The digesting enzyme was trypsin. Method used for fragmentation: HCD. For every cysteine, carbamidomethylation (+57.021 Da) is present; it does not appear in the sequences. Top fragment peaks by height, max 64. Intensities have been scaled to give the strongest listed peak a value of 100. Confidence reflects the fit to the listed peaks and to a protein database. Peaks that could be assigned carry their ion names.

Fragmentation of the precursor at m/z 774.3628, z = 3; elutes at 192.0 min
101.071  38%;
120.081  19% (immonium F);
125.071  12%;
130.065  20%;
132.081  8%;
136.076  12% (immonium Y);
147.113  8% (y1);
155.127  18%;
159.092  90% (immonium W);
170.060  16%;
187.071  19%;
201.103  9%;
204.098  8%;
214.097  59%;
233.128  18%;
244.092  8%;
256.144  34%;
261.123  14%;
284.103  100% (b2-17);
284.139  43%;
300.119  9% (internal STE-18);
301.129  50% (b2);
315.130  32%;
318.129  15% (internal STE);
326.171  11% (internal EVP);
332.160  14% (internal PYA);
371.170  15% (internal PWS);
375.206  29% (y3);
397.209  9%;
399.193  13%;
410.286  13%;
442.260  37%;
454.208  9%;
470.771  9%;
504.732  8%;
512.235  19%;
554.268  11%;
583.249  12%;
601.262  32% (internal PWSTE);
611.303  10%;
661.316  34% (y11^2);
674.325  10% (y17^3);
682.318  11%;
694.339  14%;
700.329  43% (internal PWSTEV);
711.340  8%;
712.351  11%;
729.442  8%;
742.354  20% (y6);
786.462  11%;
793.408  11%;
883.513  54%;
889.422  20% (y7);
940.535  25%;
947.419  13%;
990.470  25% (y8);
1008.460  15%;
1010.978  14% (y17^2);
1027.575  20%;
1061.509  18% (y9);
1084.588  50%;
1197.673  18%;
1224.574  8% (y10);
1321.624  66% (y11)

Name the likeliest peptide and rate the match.
WNPWSTEVPYATFTEHPMK, 0.99